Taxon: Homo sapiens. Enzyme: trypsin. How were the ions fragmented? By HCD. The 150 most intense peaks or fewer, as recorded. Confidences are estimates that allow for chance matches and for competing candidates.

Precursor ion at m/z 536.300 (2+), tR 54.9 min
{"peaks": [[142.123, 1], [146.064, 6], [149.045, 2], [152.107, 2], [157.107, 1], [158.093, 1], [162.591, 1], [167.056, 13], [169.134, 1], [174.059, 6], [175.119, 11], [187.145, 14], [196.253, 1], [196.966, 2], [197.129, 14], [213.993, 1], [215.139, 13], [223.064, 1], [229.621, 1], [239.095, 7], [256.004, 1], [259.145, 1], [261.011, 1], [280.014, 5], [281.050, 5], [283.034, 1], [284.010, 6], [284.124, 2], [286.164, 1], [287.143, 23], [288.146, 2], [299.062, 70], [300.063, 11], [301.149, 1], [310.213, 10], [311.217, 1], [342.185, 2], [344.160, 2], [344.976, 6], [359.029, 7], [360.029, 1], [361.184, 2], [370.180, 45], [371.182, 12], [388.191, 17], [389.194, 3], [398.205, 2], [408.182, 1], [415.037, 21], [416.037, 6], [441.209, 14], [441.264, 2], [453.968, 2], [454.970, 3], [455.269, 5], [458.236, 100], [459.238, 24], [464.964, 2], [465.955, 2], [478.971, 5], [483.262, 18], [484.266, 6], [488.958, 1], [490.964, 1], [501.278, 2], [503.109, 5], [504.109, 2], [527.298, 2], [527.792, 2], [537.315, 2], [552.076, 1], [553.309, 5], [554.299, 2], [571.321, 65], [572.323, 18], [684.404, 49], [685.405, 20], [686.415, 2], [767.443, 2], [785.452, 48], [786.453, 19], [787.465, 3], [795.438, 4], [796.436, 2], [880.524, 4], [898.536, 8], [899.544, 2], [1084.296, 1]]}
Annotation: y1 +R = 175.119, y3 +GE = 361.184, y4 +P = 458.236, y4^2 = 229.621, y5 +L = 571.321, y5^2 = 286.164, y6 +L = 684.404, y7 +T = 785.452, y8 +L = 898.536, b1 +(+42.01)-M = 174.059, b2 +L = 287.143, b3 +T = 388.191, b4 +L = 501.278, y1-H2O = 157.107, y1-NH3 = 158.093, y3-NH3 = 344.160, y4-NH3 = 441.209, y5-H2O = 553.309, y5-NH3 = 554.299, y7-H2O = 767.443, y8-H2O = 880.524, b3-H2O = 370.180, b4-H2O = 483.262, a1 = 146.064, a2 = 259.145, internal LT-CO = 187.145, internal LT-H2O = 197.129, internal LT = 215.139, internal PGE = 284.124, b2 M+1 = 288.146, b3-H2O M+1 = 371.182, b3 M+1 = 389.194, y4 M+1 = 459.238, b4-H2O M+1 = 484.266, y5 M+1 = 572.323, y6 M+1 = 685.405, y6 M+2 = 686.415, y7 M+1 = 786.453, y8 M+1 = 899.544
Sequences that fit:
  (+42.01)-MLTLLPGER (prob. 0.99)
Molecular formula: C47H82N12O14S | Calculated monoisotopic mass: 1070.5794 Da | Bond coverage: 7 of 8 | Protein: Aurora kinase A- and ninein-interacting protein (AUNIP, Q9H7T9) | Taxon: Homo sapiens | Order not shown by the fragments: G7-E8